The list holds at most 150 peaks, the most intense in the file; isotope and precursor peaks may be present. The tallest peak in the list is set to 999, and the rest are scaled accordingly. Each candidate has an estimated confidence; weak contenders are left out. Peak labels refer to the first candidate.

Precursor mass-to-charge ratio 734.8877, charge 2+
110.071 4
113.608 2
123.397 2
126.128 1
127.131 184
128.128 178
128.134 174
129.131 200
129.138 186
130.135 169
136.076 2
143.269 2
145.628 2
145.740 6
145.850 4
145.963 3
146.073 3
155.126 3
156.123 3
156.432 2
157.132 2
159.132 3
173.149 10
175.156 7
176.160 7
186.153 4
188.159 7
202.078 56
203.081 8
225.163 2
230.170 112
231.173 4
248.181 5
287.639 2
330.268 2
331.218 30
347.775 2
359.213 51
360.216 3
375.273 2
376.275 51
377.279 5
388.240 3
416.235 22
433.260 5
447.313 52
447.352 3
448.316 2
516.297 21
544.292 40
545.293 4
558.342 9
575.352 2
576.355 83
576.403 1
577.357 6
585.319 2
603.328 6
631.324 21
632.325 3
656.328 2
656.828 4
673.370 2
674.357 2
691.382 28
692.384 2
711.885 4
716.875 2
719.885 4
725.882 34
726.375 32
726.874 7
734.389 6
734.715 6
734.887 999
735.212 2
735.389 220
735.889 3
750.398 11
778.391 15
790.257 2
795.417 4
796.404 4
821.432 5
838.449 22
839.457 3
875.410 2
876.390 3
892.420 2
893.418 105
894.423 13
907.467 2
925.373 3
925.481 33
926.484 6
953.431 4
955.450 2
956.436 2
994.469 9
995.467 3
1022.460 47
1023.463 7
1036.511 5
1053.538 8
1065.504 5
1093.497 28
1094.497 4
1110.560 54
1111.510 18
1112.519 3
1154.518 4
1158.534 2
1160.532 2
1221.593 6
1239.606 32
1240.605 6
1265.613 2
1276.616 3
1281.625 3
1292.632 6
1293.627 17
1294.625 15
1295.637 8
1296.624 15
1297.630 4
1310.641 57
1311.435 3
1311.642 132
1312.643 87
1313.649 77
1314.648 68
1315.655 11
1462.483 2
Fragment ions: 376.275 [y1]; 447.313 [y2]; 576.355 [y3]; 691.382 [y4]; 838.449 [y5]; 925.481 [y6]; 1053.538 [y7]; 1110.560 [y8]; 359.213 [b1]; 416.235 [b2]; 544.292 [b3]; 631.324 [b4]; 778.391 [b5]; 893.418 [b6]; 1022.460 [b7]; 1093.497 [b8]; 558.342 [y3-H2O]; 673.370 [y4-H2O]; 674.357 [y4-NH3]; 907.467 [y6-H2O]; 1036.511 [y7-NH3]; 875.410 [b6-H2O]; 876.390 [b6-NH3]; 331.218 [a1]; 388.240 [a2]; 516.297 [a3]; 603.328 [a4]; 750.398 [a5]; 994.469 [a7]; 1065.504 [a8]; 725.882 [parent-H2O++]; 734.887 [parent++]; 230.170 [whole tag]; 126.128 [tag reporter]; 127.131 [tag reporter]; 128.128 [tag reporter]; 128.134 [tag reporter]; 129.131 [tag reporter]; 129.138 [tag reporter]; 130.135 [tag reporter]; 231.173 [whole tag M+1]; 360.216 [b1 M+1]; 377.279 [y1 M+1]; 448.316 [y2 M+1]; 545.293 [b3 M+1]; 577.357 [y3 M+1]; 632.325 [b4 M+1]; 692.384 [y4 M+1]; 735.389 [parent++ M+1]; 735.889 [parent++ M+2]; 839.457 [y5 M+1]; 894.423 [b6 M+1]; 926.484 [y6 M+1]; 995.467 [a7 M+1]; 1023.463 [b7 M+1]; 1094.497 [b8 M+1]
Putative peptide: (+229.16)-EGQSFDEAK(+229.16)
Confidence in the match: very strong, 99%
PTMs: a TMT 6/10/11-plex tag on the N-terminus and a TMT 6/10/11-plex tag on K9; Molecular formula: C58[13C]8H103N13[15N]2O22; Mass error: -0.2 ppm; Matched intensity: 80%; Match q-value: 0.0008; Neutral mass: 1467.761 Da; Order taken from the database: none

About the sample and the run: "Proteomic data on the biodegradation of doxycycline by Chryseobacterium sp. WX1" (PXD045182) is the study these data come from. The sample was prepared from Chryseobacterium sp. P567. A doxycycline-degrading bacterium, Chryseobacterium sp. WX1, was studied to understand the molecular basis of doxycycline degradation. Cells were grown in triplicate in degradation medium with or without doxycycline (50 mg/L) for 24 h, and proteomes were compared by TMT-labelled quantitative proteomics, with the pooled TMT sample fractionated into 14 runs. The sample: strain: WX1; material: cells; time: 24 h; medium: doxycycline degradation medium. Digestion: trypsin. For these measurements the instrument was Orbitrap Exploris 480 and fragmentation was done by HCD.